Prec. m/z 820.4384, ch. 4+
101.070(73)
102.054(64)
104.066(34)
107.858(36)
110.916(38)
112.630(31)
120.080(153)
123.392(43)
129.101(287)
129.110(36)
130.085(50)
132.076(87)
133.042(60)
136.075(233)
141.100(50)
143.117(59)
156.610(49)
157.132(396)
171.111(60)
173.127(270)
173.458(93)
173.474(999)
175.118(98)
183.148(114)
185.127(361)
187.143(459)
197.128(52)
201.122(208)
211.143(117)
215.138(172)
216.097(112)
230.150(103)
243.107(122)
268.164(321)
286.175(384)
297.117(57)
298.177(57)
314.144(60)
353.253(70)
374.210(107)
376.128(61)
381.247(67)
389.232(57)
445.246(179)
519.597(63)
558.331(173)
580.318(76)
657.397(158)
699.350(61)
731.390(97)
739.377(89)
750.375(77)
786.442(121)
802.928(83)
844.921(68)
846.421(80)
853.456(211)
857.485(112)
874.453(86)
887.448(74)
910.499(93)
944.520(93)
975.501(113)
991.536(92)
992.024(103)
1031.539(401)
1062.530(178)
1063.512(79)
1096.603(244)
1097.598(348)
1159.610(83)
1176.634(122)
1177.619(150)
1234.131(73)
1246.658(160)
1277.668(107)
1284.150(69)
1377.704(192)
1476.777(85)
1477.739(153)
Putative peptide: AITIANQTNC(cam)PLYITKVMSKSSAEVIAQAR
Conf.: 99%
Elemental formula: C141H240N40O45S2 | Error: +2.5 ppm | Bond coverage: 21 of 29 | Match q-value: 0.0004 | Protein's organism: Homo sapiens | Order not fixed by the main ion series: A1-I2, I4-Q7, T8-N9, P11-L12, Y13-I14, Q28-A29
Peak labels:
175.12	y1
374.21	y3
445.25	y4
558.33	y5
657.40	y6
786.44	y7
857.49	y8
944.52	y9
1031.54	y10
580.32	y11++
1246.66	y12
1377.70	y13
1476.78	y14
802.93	y15++
853.46	y16++
991.54	y18++
1096.60	y20++
731.39	y20+++
1176.63	y21++
1284.15	y23++
185.13	b2
286.18	b3
268.16	b3-H2O
381.25	b4-H2O
1159.61	b21-NH3++
157.13	a2
183.15	int(PL-CO)
187.14	int(IT-CO)
197.13	int(IT-H2O)
211.14	int(PL)
215.14	int(IT)
216.10	int(TN)
230.15	int(TK)
243.11	int(NQ)
314.14	int(ANQ)
376.13	int(TNC(cam))
101.07	immonium Q
102.05	immonium E
133.04	immonium C(cam)
136.08	immonium Y

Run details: The sample was taken from Homo sapiens. Digest: trypsin. The fragmentation method was HCD, and the measurements were made on Orbitrap Fusion.